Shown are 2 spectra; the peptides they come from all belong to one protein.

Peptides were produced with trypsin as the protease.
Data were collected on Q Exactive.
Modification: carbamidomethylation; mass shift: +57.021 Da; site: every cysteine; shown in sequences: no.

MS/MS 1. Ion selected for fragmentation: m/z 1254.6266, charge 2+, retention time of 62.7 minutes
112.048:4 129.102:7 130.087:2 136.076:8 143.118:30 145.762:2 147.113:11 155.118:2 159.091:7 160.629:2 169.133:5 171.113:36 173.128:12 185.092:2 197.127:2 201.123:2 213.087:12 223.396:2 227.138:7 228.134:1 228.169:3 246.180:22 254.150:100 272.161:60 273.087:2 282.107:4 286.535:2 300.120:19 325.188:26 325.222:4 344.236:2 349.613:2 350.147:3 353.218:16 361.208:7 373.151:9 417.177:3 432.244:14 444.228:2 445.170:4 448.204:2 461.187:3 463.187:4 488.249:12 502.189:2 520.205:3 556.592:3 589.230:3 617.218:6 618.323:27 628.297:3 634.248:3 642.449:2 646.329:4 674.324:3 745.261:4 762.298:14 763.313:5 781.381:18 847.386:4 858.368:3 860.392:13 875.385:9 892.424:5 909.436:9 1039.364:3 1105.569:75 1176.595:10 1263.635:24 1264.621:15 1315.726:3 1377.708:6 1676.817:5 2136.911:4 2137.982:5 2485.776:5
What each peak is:
254.150: b3-H2O+
1105.569: y9+
272.161: b3+
171.113: b2+
143.118: a2+
618.323: y5+
325.188: int PVQ
1263.635: y11+
246.180: y2+
300.120: int PDS
781.381: y6+
353.218: b4-H2O+
432.244: y4+
173.128: int TV-CO
488.249: int PVQY
213.087: int PD
147.113: y1+
1176.595: y10+
373.151: int WAD
909.436: y7+
136.076: Y immonium
361.208: y3+
159.091: W immonium
129.102: y1-H2O+
169.133: int VP-CO
2137.982: y19+
892.424: y7-NH3+
282.107: int PDS-H2O
634.248: int PDSYGN
520.205: int PDSYG
674.324: int PVQYW
228.169: y2-H2O+
350.147: int YW
201.123: int TV
197.127: int VP
185.092: int PD-CO
130.087: y1-NH3+
228.134: int VQ
Best hit: GITVPDSYGNQISAPVQYWADVK (prob. 0.99)

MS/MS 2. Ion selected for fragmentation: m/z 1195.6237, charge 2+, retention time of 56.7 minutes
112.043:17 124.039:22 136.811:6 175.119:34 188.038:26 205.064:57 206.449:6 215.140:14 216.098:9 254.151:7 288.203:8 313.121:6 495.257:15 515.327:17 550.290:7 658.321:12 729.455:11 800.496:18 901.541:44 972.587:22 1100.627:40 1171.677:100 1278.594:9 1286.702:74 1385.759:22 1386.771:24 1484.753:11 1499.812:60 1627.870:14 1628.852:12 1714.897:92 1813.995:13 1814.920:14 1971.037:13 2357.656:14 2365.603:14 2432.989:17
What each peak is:
1171.677: y11+
1714.897: y16+
1286.702: y12+
1499.812: y14+
205.064: b2+
901.541: y8+
1100.627: y10+
175.119: y1+
1386.771: y13+ isotope
1385.759: y13+
972.587: y9+
800.496: y7+
515.327: y4+
1627.870: y15+
215.140: int LT
1813.995: y17+
658.321: b7-H2O+
729.455: y6+
216.098: int SQ
288.203: y2+
254.151: b3-CH4SO+
Best hit: GM[Oxidation]LTGTVSQNVDAQATATLQVLR (prob. 0.99)

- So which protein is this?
  Galactose/glucose-binding lipoprotein (mglB, S5ZXP6, Treponema pedis).

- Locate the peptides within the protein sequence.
  GMLTGTVSQNVDAQATATLQVLR (229-251), GITVPDSYGNQISAPVQYWADVK (266-288).

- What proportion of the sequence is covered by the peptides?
  Coverage 12% (46/400 residues).